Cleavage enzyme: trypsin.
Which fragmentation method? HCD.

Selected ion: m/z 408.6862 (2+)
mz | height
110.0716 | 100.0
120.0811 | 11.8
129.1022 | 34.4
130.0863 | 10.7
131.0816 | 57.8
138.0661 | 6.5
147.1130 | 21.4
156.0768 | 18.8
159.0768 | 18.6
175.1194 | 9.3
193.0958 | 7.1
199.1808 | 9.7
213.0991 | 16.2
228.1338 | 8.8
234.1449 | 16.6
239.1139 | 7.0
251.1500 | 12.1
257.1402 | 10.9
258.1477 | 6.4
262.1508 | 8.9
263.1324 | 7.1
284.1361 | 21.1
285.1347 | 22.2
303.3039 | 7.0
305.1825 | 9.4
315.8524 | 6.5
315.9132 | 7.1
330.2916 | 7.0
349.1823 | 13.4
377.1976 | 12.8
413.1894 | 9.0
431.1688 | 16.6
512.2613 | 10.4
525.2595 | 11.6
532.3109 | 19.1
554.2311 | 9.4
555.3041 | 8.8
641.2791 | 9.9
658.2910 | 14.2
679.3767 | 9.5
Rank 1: SANLM(ox)AGH - 99%
PTMs: oxidation on M5
Elemental formula: C32H53N11O12S
Calculated mass: 815.3596 Da
Precursor error: -2.1 ppm
Cleavages seen: 5 of 7
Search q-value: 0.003
Species: Saccharomyces cerevisiae
Specificity: one end was not made by the enzyme
Residues whose order the peaks leave open: S1-A2, N3-L4
Fragment ions: imm. H 110.0716, a2+ 131.0816, y1-H2O+ 138.0661, y1+ 156.0768, b2+ 159.0768, y2+ 213.0991, internal NL 228.1338, y3+ 284.1361, y4+ 431.1688, y6-NH3+ 641.2791, y6+ 658.2910